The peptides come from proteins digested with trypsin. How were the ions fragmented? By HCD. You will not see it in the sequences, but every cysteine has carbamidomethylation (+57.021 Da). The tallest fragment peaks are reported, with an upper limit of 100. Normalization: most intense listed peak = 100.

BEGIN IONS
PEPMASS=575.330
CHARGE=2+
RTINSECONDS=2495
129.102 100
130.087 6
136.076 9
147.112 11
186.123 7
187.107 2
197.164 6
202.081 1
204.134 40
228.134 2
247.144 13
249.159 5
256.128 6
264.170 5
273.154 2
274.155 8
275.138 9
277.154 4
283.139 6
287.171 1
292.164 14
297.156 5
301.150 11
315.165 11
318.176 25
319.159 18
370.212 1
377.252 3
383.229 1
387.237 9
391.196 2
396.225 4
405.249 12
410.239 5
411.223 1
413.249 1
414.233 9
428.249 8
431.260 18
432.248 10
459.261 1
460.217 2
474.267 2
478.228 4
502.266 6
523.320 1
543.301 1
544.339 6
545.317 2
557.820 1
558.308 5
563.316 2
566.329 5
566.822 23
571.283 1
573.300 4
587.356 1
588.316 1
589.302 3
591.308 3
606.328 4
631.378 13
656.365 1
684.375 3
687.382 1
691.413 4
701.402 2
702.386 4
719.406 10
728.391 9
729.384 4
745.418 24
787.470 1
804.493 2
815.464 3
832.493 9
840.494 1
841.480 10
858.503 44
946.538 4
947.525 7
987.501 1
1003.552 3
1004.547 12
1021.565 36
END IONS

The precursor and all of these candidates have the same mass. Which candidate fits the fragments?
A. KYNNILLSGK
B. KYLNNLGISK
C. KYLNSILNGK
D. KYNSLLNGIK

KYLNSILNGK (C). Ion matches (b and y): 7 for A, 8 for B, 16 for C and 9 for D.

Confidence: probable, 90%
Annotated peaks:
  129.102 y1-H2O
  130.087 y1-NH3
  136.076 imm Y
  147.112 y1
  186.123 y2-H2O
  187.107 y2-NH3
  202.081 int. NS
  204.134 y2
  228.134 int. LN
  249.159 int. YL-CO
  264.170 a2
  274.155 b2-H2O
  275.138 b2-NH3
  277.154 int. YL
  292.164 b2
  297.156 int. LNS-H2O
  301.150 y3-NH3
  315.165 int. LNS
  318.176 y3
  377.252 a3
  387.237 b3-H2O
  391.196 int. YLN
  405.249 b3
  413.249 y4-H2O
  414.233 y4-NH3
  428.249 int. LNSI
  431.260 y4
  478.228 int. YLNS
  502.266 b4-NH3
  544.339 y5
  566.329 precursor-H2O++
  566.822 precursor-NH3++
  588.316 b5-H2O
  589.302 b5-NH3
  606.328 b5
  631.378 y6
  691.413 a6
  701.402 b6-H2O
  702.386 b6-NH3
  719.406 b6
  728.391 y7-NH3
  745.418 y7
  804.493 a7
  815.464 b7-NH3
  832.493 b7
  840.494 y8-H2O
  841.480 y8-NH3
  858.503 y8
  946.538 b8
  1003.552 b9
  1004.547 y9-NH3
  1021.565 y9